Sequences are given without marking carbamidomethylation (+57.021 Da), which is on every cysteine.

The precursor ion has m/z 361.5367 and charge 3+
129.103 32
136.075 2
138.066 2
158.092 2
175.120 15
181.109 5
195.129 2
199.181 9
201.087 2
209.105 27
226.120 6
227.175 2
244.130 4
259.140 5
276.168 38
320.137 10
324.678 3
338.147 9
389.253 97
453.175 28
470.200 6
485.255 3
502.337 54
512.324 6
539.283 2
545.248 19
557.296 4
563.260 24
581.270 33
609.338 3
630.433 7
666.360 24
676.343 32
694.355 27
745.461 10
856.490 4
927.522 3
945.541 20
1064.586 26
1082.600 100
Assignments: 129.103 -> y_1-H2O, 181.109 -> a_2, 195.129 -> y_3²⁺, 209.105 -> b_2, 244.130 -> y_4-NH3²⁺, 320.137 -> b_3-H2O, 338.147 -> b_3, 389.253 -> y_3, 666.360 -> a_6, 676.343 -> b_6-H2O, 694.355 -> b_6, 745.461 -> y_6, 856.490 -> y_7-H2O, 1082.600 -> p
Call: AHEKLDNKK (70%); else AHEKDLNKK (5%); else something else (25%)
The order of two neighbouring residues is in doubt.

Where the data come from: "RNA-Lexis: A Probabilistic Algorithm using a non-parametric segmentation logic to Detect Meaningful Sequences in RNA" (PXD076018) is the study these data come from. Material from Homo sapiens was analysed. Proteins were cut into peptides with trypsin. These spectra were measured on Orbitrap Exploris 480. Fragment peaks have been charge-reduced to 1+ wherever their charge could be determined.